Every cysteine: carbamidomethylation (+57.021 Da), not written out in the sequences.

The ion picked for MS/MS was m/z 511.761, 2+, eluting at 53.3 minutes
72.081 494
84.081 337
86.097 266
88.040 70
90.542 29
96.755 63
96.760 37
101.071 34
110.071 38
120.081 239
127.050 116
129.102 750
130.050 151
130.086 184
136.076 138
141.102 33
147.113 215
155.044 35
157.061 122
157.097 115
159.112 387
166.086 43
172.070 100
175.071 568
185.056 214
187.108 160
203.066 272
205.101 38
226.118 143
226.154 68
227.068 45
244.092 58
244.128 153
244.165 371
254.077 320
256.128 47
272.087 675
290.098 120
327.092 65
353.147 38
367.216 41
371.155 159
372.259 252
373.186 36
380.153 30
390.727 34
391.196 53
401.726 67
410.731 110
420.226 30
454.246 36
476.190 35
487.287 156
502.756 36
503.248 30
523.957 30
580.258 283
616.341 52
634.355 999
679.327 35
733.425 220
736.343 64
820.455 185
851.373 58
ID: DSSVFDKPK
ID confidence: 99%
Also possible: none
Formula: C45H71N11O16
Observed mass: 1021.507 Da
Fragment assignments: y5 = 634.355, y1-H2O = 129.102, b3-H2O = 272.087, a2 = 175.071, immonium V = 72.081, int SV-CO = 159.112, y2 = 244.165, immonium K-NH3 = 84.081, b2 = 203.066, y3 = 372.259, immonium F = 120.081, y6 = 733.425, y1 = 147.113, b2-H2O = 185.056, y7 = 820.455, y1-NH3 = 130.086, int SV = 187.108, b4-H2O = 371.155, y4 = 487.287, int DK = 244.128, b3 = 290.098, y7^2 = 410.731, a1 = 88.040, y2-H2O = 226.154, y7-H2O^2 = 401.726, int FDK = 391.196, y5-H2O = 616.341, y6^2 = 367.216, parent-H2O^2 = 502.756, y8^2 = 454.246, parent-NH3^2 = 503.248
Likely interfering peptide: GNDGVCCIK (2+), giving b2 = 172.070, y3 = 420.226, y4 = 580.258, y5 = 679.327, y6 = 736.343, y7 = 851.373

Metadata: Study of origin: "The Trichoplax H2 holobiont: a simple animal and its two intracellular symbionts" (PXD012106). The sample material stems from Trichoplax sp. H2. Experimental condition: material: whole animals. The proteins had been digested by trypsin. MS2 spectra: HCD, acquired on Q Exactive.